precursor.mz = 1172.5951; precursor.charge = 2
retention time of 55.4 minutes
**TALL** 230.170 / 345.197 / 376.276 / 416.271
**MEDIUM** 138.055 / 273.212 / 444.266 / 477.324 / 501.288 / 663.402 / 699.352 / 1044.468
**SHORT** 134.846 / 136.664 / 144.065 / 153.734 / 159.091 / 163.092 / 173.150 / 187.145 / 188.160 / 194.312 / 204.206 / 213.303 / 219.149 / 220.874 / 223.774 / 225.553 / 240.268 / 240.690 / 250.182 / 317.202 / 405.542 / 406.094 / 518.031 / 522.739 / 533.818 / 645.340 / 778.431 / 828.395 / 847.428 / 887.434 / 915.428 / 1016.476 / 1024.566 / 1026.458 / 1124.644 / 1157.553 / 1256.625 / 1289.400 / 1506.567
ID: (tmt)-DVGM(ox)DESEIVFVDWTK(tmt)
Confidence in the match: confident, 99%
Elemental formula: C99[13C]8H164N20[15N]2O34S
Precursor mass error: +2.0 ppm
Intensity explained: 70%
Protein's organism: Rattus norvegicus
Observed mass: 2343.176 Da
Ions assigned: y1 at 376.276, y2 at 477.324, y3 at 663.402, y4 at 778.431, y6 at 1024.566, b1 at 345.197, b2 at 444.266, b3 at 501.288, b5-64 at 699.352, b6-64 at 828.395, b7-64 at 915.428, b8-64 at 1044.468, b9-64 at 1157.553, b10-64 at 1256.625, a1 at 317.202, a2 at 416.271, W immonium at 159.091, cleaved tag at 230.170

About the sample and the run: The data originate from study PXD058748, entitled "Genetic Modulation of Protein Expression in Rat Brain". Organism of origin: Rattus norvegicus. The sample: material: whole brain. enzyme=trypsin. The instrument in this experiment was Orbitrap Fusion; ions were fragmented by HCD.